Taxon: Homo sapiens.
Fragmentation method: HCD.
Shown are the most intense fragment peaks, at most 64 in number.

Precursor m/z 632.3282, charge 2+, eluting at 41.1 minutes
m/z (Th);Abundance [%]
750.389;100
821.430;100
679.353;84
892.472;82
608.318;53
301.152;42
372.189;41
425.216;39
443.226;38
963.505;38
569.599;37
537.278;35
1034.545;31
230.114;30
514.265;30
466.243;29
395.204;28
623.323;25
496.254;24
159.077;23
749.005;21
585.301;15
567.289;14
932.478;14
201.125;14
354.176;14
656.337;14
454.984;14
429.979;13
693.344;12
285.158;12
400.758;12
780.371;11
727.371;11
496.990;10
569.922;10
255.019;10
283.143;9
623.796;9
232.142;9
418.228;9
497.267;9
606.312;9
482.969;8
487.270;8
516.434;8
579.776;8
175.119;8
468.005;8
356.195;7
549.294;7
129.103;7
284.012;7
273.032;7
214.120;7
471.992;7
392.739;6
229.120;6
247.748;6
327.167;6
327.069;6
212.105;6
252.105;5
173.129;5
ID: SAAAAAAAAAAAYGR [confident]
Formula: C53H86N18O18 | Precursor mass error: +4.0 ppm | Organism: Homo sapiens | Measured neutral mass: 1262.642 Da | Order not shown by the fragments: S1-A2
Matched peaks: 175.119 y(1) +R, 232.142 y(2) +G, 395.204 y(3) +Y, 466.243 y(4) +A, 537.278 y(5) +A, 608.318 y(6) +A, 679.353 y(7) +A, 750.389 y(8) +A, 821.430 y(9) +A, 892.472 y(10) +A, 963.505 y(11) +A, 1034.545 y(12) +A, 159.077 b(2) +SA, 230.114 b(3) +A, 301.152 b(4) +A, 372.189 b(5) +A, 443.226 b(6) +A, 514.265 b(7) +A, 585.301 b(8) +A, 656.337 b(9) +A, 727.371 b(10) +A, 212.105 b(3)-H2O, 283.143 b(4)-H2O, 354.176 b(5)-H2O, 425.216 b(6)-H2O, 496.254 b(7)-H2O, 567.289 b(8)-H2O, 623.323 prec-H2O++, 214.120 internal AAA, 285.158 internal AAAA